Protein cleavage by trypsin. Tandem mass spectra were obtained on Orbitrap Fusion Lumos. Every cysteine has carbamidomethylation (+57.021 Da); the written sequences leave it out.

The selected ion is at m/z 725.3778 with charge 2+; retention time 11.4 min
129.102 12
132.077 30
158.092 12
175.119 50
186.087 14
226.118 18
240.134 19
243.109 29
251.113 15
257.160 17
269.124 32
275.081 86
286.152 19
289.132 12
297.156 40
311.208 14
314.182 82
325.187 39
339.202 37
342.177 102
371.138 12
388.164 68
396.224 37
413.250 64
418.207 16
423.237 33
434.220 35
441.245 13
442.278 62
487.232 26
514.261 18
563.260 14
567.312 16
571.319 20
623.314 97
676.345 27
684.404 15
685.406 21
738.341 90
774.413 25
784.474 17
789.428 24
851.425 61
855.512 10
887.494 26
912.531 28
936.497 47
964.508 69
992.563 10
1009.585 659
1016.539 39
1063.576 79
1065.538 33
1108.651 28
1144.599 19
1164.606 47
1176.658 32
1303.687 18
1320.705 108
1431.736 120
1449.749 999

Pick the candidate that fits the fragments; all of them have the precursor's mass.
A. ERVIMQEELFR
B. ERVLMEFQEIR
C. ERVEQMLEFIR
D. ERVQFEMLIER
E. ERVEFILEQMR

Option: E; peptide: ERVEFILEQMR.

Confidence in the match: 0.99
Assignments: 158.092 = y1-NH3, 175.119 = y1, 269.124 = b2-NH3, 286.152 = b2, 289.132 = y2-NH3, 434.220 = y3, 514.261 = b4, 563.260 = y4, 676.345 = y5, 774.413 = b6, 789.428 = y6, 887.494 = b7, 936.497 = y7, 1016.539 = b8, 1065.538 = y8, 1144.599 = b9, 1164.606 = y9, 1303.687 = y10-NH3, 1320.705 = y10, 1449.749 = parent